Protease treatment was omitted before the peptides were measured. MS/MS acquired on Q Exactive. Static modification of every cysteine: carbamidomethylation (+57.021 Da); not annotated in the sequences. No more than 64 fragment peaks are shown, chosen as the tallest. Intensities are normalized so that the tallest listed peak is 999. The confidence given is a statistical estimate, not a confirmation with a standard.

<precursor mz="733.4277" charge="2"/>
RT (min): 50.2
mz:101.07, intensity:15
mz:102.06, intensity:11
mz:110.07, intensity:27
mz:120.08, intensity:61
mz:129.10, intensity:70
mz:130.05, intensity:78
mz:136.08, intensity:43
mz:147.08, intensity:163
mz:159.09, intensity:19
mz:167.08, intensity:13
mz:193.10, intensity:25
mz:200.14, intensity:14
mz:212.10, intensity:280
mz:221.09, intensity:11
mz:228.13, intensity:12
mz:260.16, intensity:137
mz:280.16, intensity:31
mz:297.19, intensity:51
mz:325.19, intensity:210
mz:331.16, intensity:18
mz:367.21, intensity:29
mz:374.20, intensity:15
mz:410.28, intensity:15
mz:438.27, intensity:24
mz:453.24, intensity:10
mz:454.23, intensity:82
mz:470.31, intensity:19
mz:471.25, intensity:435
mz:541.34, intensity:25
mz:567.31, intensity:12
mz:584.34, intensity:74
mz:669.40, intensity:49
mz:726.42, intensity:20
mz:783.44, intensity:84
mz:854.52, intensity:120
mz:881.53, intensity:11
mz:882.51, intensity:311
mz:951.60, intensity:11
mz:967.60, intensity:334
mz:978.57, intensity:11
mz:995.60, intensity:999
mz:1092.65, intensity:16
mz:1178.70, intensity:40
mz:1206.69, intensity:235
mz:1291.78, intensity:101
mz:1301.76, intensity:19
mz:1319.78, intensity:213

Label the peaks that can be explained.
147.08 y1 | 260.16 y2 | 374.20 y3 | 471.25 y4 | 584.34 y5 | 470.31 b4 | 541.34 b5 | 669.40 b6 | 726.42 b7 | 783.44 b8 | 882.51 b9 | 995.60 b10 | 1092.65 b11 | 1206.69 b12 | 1319.78 b13 | 130.05 y1-17 | 453.24 y4-18 | 454.23 y4-17 | 567.31 y5-17 | 978.57 b10-17 | 1301.76 b13-18 | 854.52 a9 | 967.60 a10 | 1178.70 a12 | 1291.78 a13 | 200.14 int. NI-28 | 212.10 int. PN | 228.13 int. NI | 325.19 int. LPN | 438.27 int. LPNI

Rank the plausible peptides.
* RVTIAQGGVLPNIQ - 99%

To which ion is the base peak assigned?
m/z 995.60 is assigned as b10, that is, the first 10 residues (RVTIAQGGVL), charge 1+.

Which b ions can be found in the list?
b4, b5, b6, b7, b8, b9, b10, b11, b12 and b13.

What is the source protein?
Histone H2A type 1-B (H2ac4, C0HKE1), residues 100 to 113; it is shared, with other genes numbering 7.

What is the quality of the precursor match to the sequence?
With a calculated m/z of 733.4279, the error comes to -0.3 ppm.